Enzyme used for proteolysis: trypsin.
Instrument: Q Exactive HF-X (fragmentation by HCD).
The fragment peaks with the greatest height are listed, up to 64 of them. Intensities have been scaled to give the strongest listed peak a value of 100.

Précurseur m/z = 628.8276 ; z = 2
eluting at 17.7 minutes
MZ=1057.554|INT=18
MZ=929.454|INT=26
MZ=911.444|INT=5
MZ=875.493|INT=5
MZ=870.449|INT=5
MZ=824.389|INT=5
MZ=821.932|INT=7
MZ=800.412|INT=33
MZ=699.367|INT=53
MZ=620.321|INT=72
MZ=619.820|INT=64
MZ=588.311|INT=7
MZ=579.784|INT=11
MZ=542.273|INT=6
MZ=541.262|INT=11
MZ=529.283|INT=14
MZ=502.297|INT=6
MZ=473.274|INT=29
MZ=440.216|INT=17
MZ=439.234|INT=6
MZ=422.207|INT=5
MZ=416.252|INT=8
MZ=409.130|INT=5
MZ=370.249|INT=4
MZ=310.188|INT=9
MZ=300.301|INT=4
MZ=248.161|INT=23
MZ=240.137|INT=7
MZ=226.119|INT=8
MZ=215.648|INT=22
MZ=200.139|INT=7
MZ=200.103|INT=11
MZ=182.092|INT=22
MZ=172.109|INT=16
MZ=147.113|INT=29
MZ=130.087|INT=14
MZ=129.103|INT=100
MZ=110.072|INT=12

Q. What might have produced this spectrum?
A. QAKETPEGPATK, very strong, 99%

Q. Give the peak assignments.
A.
129.103	y1-H2O
130.087	y1-NH3
147.113	y1
172.109	a2
182.092	b2-H2O
200.103	b2
200.139	internal AK
226.119	internal GPA
248.161	y2
310.188	b3-H2O
416.252	y4
439.234	b4-H2O
440.216	b4-NH3
473.274	y5
529.283	y10(2+)
541.262	b5-NH3
619.820	parent-H2O(2+)
620.321	parent-NH3(2+)
699.367	y7
800.412	y8
824.389	b8-NH3
911.444	y9-H2O
929.454	y9
1057.554	y10

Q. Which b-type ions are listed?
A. b2.